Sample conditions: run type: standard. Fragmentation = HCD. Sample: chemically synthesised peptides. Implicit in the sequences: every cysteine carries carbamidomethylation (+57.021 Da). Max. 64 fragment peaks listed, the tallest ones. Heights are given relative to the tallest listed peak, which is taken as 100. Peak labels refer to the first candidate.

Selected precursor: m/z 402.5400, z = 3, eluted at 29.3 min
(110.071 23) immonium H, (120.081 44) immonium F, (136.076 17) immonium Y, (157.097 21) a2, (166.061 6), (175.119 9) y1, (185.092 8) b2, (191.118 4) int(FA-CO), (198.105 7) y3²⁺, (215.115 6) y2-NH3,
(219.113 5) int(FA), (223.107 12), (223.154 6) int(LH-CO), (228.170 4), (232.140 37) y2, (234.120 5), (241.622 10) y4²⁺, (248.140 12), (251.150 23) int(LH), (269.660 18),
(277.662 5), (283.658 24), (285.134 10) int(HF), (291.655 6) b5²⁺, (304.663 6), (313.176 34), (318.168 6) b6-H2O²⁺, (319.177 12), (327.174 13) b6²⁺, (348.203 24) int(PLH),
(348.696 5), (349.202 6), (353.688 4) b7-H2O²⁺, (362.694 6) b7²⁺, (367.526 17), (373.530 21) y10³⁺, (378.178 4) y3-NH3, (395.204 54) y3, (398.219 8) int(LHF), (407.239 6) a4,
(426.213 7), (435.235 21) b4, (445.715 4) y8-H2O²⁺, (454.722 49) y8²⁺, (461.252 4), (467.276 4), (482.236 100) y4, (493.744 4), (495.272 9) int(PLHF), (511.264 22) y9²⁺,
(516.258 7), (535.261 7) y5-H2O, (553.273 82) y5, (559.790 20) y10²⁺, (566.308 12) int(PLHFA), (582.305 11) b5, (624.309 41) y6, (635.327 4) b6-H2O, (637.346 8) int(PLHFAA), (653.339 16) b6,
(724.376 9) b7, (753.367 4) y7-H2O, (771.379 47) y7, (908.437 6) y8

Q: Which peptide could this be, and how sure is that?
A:
#1 SPLHFAASYGR (99%)